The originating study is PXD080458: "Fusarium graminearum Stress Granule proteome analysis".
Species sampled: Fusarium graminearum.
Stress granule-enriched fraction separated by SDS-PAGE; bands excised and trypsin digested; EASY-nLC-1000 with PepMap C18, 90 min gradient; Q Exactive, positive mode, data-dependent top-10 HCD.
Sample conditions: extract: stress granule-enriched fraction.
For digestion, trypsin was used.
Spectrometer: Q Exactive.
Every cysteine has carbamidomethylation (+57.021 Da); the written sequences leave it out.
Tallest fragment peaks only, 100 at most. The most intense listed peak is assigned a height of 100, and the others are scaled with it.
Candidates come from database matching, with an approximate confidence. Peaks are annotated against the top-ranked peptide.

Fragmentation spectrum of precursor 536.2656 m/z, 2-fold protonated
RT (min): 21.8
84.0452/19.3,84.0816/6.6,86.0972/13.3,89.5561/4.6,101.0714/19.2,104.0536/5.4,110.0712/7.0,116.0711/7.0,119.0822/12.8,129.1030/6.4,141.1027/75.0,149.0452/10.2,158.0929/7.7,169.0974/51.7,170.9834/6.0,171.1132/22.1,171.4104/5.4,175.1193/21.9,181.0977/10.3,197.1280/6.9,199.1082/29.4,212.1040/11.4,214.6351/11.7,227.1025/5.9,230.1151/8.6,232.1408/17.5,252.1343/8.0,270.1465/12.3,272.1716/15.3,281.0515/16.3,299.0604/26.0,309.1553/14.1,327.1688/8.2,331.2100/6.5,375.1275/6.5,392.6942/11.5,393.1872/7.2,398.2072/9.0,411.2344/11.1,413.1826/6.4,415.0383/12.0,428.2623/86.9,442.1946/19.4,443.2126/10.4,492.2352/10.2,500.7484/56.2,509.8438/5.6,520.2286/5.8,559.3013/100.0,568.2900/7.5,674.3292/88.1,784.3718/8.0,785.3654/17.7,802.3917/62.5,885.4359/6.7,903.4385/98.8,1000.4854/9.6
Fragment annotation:
84.05,imm Q-NH3
101.07,imm Q
104.05,imm M
141.10,a2
158.09,y1-NH3
169.10,b2
171.11,int(PT-CO)
175.12,y1
181.10,int(PT-H2O)
197.13,int(PV)
199.11,int(PT)
212.10,int(TQ-H2O)
230.12,int(TQ)
232.14,y2
252.13,b3-H2O
270.15,b3
309.16,int(PTQ-H2O)
327.17,int(PTQ)
331.21,y3
392.69,y7-H2O²⁺
393.19,y7-NH3²⁺
398.21,b4
411.23,y4-NH3
428.26,y4
442.19,int(PTQD)
443.21,y8-H2O²⁺
492.24,y9-NH3²⁺
500.75,y9²⁺
559.30,y5
674.33,y6
784.37,y7-H2O
785.37,y7-NH3
802.39,y7
885.44,y8-H2O
903.44,y8
1000.49,y9
Candidate: APTQDMPVGR
Confidence: almost certain
Next best: none close
Chemical formula: C44H74N14O15S
Calculated monoisotopic mass: 1070.5179 Da
Protein: Coatomer subunit zeta (FUG_LOCUS145548, A0A2H3FJD1)
Location: 161-170
Order taken from the database: none